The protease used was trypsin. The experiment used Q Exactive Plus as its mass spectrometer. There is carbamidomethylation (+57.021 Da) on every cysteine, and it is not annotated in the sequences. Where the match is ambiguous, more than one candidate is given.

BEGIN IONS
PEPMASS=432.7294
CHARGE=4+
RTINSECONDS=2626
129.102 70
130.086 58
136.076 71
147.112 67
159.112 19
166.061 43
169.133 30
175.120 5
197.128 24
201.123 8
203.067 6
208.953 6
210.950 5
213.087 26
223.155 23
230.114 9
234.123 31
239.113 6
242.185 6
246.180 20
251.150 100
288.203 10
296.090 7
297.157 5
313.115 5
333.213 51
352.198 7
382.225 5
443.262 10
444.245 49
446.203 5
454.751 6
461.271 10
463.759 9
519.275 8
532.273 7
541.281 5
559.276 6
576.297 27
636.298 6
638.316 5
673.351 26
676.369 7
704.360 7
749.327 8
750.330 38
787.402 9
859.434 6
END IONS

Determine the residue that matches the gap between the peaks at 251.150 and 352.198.
They sit 101.048 apart, and that matches threonine (T) (residue mass 101.048).

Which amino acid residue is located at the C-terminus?
Lysine, K.

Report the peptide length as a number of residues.
The peptide has 15 residues.

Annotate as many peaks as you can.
{"147.112": "y1", "246.180": "y2", "333.213": "y3", "461.271": "y4", "576.297": "y5", "673.351": "y6", "251.150": "b2", "352.198": "b3", "129.102": "y1-H2O", "130.086": "y1-NH3", "443.262": "y4-H2O", "444.245": "y4-NH3", "559.276": "y5-NH3", "519.275": "b9-H2O++", "223.155": "a2", "169.133": "int PV-CO", "197.128": "int PV", "213.087": "int PD", "239.113": "int HT", "136.076": "imm Y"}

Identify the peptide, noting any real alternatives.
1) IHTDKPVYTPDQSVK, probability 0.99

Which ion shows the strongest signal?
The ion b2 accounts for m/z 251.150: the first 2 residues (IH), charge 1+.

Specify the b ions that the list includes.
b2 and b3.